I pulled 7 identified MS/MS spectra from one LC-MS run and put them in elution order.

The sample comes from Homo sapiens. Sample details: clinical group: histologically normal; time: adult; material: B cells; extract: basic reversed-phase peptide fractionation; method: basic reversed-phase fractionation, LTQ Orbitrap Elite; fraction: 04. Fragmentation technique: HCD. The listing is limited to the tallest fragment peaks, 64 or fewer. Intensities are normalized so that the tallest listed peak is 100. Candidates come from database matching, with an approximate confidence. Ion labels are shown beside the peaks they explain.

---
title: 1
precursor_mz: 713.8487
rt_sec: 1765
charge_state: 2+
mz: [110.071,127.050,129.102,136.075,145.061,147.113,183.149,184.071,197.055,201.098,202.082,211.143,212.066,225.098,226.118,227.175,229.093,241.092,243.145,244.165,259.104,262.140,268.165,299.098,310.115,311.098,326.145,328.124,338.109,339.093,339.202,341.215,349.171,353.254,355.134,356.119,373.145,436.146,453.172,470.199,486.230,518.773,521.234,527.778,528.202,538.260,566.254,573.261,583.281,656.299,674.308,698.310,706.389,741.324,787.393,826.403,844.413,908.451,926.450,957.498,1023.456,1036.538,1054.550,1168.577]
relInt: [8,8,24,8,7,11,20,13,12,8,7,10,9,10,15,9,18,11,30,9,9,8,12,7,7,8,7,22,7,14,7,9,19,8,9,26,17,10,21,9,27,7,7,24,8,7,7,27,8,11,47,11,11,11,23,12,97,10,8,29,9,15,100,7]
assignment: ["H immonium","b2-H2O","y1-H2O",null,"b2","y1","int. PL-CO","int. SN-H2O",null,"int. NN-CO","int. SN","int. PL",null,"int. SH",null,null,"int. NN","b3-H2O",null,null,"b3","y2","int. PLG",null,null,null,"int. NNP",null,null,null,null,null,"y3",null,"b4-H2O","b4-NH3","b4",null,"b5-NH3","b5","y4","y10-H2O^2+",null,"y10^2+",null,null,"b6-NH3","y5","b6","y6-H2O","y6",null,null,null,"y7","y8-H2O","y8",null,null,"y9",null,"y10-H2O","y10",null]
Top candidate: GSNNPLGITSHSDK
How sure: 99%
Precursor error: -1.4 ppm
Bond coverage: 12 of 13
Taxon: Homo sapiens
Measured neutral mass: 1425.683 Da

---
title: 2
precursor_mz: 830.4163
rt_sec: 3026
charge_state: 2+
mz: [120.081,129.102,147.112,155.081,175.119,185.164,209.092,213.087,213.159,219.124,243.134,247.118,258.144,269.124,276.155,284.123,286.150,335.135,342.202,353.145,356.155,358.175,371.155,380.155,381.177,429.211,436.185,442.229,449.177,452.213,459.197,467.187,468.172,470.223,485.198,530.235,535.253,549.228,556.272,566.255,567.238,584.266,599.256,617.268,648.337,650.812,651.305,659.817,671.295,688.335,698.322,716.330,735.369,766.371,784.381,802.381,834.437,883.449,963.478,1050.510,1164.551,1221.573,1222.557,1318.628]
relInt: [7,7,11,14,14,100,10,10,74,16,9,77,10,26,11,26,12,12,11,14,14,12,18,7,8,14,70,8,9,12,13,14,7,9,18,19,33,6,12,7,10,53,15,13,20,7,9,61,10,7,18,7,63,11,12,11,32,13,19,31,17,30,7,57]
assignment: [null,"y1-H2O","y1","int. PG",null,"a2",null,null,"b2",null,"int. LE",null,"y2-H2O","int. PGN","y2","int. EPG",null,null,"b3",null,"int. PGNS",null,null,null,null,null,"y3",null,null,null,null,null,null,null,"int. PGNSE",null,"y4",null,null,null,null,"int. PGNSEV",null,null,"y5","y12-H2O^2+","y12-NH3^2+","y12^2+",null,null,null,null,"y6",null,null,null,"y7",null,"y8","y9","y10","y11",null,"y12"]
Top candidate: VLEPGNSEVSLVC[Carbamidomethyl]EK
How sure: 99%
Precursor error: -0.3 ppm
Bond coverage: 13 of 14
Taxon: Homo sapiens
Measured neutral mass: 1658.818 Da

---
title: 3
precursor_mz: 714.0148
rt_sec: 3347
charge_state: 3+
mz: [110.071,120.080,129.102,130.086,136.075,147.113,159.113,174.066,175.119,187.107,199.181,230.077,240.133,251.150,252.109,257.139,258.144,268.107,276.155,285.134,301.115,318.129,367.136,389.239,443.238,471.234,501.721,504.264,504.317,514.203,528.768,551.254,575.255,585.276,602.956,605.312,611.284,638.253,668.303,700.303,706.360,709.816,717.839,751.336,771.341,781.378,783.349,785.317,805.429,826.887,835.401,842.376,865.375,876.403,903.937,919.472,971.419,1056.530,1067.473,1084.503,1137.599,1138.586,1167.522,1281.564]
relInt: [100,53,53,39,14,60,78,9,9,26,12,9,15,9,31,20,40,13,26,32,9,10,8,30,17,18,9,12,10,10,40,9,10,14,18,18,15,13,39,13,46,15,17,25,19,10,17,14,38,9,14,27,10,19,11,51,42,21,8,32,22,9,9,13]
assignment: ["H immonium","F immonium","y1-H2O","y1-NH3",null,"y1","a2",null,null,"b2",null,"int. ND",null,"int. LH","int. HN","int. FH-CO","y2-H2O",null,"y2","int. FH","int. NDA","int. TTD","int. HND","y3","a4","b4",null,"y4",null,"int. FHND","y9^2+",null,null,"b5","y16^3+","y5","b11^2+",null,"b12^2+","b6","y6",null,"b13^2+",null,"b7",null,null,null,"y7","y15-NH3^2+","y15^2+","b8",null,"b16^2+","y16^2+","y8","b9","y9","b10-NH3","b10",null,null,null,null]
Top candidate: SVFHNDAAELHNVTTDLEK
How sure: 99%
Precursor error: -0.3 ppm
Bond coverage: 17 of 18
Taxon: Homo sapiens
Measured neutral mass: 2139.023 Da

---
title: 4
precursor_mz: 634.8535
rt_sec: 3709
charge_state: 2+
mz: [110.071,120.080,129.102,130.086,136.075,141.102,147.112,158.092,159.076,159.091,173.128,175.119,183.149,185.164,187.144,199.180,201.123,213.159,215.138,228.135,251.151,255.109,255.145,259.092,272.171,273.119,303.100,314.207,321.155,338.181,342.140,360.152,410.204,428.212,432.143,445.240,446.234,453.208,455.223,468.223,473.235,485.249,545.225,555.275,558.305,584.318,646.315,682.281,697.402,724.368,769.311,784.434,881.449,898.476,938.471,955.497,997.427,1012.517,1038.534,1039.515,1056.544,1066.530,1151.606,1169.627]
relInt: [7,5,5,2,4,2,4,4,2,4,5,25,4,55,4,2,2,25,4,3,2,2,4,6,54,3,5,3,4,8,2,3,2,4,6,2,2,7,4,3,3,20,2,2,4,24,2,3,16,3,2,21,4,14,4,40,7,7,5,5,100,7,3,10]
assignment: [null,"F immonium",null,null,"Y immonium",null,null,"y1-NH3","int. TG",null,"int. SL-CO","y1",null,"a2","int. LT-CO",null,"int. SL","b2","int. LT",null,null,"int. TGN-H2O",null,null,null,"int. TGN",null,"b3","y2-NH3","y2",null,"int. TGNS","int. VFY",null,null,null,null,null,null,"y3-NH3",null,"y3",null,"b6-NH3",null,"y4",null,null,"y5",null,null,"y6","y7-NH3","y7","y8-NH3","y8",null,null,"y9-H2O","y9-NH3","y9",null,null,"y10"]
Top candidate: VLTGNSLVFYR
How sure: 99%
Precursor error: -0.0 ppm
Bond coverage: 10 of 10
Taxon: Homo sapiens
Measured neutral mass: 1267.692 Da

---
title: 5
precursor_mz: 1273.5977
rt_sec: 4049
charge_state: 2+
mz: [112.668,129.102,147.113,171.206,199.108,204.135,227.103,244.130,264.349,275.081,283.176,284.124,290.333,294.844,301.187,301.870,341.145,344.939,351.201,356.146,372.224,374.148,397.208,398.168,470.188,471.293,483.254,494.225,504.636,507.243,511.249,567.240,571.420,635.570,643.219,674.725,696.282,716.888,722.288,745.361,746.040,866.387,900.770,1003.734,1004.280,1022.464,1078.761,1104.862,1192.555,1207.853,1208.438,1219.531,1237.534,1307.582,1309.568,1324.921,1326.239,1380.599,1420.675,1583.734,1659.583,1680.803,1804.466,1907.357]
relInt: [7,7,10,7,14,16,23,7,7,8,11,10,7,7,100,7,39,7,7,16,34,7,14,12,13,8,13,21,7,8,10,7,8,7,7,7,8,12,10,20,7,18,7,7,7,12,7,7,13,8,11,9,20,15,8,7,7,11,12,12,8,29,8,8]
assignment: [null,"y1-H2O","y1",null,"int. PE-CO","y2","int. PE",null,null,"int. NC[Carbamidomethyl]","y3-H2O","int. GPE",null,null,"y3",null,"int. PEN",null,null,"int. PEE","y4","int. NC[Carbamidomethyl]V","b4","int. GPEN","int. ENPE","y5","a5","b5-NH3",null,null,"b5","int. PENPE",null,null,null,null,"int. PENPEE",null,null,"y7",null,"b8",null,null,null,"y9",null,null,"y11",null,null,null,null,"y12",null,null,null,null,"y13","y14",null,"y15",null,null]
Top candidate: LGPENPEEPYLDGINYNC[Carbamidomethyl]VAPGK
How sure: 99%
Precursor error: +0.5 ppm
Bond coverage: 14 of 22
Taxon: Homo sapiens
Measured neutral mass: 2545.181 Da

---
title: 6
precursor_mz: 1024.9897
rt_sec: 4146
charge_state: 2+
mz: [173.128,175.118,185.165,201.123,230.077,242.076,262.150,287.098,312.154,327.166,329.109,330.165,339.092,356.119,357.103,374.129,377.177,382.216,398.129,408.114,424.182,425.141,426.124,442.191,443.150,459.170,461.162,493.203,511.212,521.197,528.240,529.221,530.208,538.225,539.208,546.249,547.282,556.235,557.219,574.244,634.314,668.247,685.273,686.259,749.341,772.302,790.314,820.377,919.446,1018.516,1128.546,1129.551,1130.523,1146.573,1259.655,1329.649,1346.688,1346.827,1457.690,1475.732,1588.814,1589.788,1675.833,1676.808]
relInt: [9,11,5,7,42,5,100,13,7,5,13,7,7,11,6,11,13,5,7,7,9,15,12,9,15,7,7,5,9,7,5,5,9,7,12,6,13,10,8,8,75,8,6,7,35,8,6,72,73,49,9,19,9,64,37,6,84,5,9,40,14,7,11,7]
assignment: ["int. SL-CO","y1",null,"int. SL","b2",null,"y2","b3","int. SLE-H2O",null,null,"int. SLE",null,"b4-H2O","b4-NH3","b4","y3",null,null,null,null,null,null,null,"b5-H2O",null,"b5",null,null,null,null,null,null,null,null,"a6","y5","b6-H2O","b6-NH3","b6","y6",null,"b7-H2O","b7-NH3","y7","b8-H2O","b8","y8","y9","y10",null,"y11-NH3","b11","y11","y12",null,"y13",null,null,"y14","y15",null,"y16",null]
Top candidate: NDGSSLESLQVVADSGLDSR
How sure: 99%
Precursor error: -0.5 ppm
Bond coverage: 17 of 19
Taxon: Homo sapiens
Measured neutral mass: 2047.965 Da

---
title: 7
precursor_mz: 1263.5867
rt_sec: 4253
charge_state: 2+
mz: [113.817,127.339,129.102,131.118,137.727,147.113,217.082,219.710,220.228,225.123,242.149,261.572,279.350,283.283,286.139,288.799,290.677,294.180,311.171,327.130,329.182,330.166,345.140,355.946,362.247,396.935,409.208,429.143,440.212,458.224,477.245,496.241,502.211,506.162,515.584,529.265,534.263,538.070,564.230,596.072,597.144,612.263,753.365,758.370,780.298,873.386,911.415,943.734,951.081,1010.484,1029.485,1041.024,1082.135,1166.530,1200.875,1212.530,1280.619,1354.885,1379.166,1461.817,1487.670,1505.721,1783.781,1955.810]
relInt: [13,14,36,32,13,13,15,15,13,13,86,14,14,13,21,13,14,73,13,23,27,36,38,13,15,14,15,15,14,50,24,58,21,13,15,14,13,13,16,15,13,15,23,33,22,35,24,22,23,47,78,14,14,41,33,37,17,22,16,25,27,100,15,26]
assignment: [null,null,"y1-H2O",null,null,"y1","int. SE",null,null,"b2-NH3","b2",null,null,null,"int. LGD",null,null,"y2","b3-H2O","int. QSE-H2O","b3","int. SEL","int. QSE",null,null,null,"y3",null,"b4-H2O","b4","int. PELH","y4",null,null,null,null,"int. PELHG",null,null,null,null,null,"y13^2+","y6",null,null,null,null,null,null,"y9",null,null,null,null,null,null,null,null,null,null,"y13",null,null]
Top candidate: IQSELGDYDPELHGVDYVSDFK
How sure: 99%
Precursor error: -0.4 ppm
Bond coverage: 10 of 21
Taxon: Homo sapiens
Measured neutral mass: 2525.159 Da